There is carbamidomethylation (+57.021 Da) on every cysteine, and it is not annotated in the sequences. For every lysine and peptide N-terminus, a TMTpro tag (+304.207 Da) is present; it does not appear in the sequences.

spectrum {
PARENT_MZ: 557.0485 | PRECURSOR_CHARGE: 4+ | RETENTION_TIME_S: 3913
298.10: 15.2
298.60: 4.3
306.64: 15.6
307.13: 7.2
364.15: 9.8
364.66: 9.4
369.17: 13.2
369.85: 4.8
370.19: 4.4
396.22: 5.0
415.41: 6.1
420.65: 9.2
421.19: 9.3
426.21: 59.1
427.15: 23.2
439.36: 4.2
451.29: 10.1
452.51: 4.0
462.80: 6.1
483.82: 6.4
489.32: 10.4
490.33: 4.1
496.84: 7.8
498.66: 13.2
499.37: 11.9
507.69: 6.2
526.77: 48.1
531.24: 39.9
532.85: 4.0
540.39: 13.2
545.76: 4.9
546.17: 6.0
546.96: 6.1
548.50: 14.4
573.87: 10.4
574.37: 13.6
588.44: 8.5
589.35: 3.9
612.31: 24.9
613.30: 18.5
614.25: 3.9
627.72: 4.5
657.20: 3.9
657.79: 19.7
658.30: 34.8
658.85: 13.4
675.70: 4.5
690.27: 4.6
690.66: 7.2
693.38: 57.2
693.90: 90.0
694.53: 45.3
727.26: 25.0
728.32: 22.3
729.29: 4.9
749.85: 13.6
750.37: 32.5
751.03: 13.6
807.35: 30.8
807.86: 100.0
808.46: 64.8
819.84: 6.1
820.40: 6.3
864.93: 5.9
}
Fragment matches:
y5++: 306.64
y6++: 364.15
y3: 369.17
y7++: 420.65
y4: 426.21
y4 M+1: 427.15
b2: 489.32
b2 M+1: 490.33
y10++: 540.39
b8++ or y16-H2O+++: 573.87
b3: 588.44
b3 M+1: 589.35
y5: 612.31
b10++: 658.30
b11++: 693.38
y6: 727.26
b12++: 750.37
b13++: 807.86
Putative IDs: {"IAVSAERDPAALDWGGHR": 0.99}
Molecular formula: C91[13C]7H154N28[15N]2O29; Backbone bonds with an ion: 9 of 17; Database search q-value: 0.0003; From protein: NAD-dependent glyceraldehyde-3-phosphate dehydrogenase (KY5_7208, A0A291QL37); Species: Streptomyces formicae; Measured neutral mass: 2224.165 Da; Order not fixed by the main ion series: I1-A2, S4-D8, P9-A10, G16-R18

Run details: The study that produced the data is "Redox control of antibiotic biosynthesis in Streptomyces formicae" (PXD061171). Taxon: Streptomyces formicae. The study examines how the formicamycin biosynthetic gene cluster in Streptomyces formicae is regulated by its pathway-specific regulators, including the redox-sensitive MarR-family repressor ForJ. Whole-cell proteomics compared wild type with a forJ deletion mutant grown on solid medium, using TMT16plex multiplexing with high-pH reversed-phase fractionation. Digestion was done with trypsin. Instrument: Orbitrap Eclipse; fragmentation: CID. The fragment scans are low resolution (about ±0.5 m/z).